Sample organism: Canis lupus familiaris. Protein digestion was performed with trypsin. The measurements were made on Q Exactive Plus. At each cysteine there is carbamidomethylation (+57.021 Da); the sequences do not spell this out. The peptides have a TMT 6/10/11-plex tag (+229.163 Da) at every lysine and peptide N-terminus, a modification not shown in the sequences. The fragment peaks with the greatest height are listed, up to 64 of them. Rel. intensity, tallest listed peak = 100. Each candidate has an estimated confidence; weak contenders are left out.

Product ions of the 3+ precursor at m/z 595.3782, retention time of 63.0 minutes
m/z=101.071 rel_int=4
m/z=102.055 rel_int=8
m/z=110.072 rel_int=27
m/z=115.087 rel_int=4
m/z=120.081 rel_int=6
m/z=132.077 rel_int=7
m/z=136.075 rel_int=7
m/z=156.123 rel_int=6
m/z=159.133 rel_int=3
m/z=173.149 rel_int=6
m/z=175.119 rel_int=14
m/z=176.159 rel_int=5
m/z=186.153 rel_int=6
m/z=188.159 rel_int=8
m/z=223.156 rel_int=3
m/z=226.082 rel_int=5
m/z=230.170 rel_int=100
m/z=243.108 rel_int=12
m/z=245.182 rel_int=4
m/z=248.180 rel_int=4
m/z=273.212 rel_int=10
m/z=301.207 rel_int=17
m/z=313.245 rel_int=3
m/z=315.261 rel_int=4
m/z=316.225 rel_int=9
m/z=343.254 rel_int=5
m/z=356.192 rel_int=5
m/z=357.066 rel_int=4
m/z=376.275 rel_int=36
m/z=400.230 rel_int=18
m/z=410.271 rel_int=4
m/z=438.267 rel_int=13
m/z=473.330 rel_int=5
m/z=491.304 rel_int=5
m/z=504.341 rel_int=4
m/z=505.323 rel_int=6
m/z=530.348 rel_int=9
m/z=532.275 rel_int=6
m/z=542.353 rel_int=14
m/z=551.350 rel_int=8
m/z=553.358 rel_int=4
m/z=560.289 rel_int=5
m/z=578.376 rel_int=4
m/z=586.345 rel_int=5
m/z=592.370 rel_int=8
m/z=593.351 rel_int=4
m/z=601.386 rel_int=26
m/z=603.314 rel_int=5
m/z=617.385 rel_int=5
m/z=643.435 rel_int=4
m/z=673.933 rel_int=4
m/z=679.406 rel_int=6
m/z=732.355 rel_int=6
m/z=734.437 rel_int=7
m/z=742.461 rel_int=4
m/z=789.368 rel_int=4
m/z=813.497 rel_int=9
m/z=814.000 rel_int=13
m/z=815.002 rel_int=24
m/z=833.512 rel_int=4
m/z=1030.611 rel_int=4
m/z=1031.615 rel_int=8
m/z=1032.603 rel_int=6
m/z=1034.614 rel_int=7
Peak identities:
ion	m/z
y1+ +K	376.275
y3+ +PQ	601.386
y5++ +FK	553.358
y6++ +Q	617.385
y7++ +I	673.933
y8++ +H	742.461
b1+ +A	301.207
b2+ +H	438.267
b3+ +I	551.350
b4+ +Q	679.406
b6++ +FK	592.370
a1+	273.212
a2+	410.271
imm(Q)	101.071
imm(H)	110.072
imm(F)	120.081
intact tag	230.170
Shortlist: {"AHIQFKPQK": "99%"}
Molecular formula: C75[13C]12H141N18[15N]3O18; Mass error: +2.8 ppm; Cleavages seen: 6 of 8; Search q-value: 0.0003; Neutral mass: 1783.113 Da; Residues whose order the peaks leave open: F5-K6, P7-Q8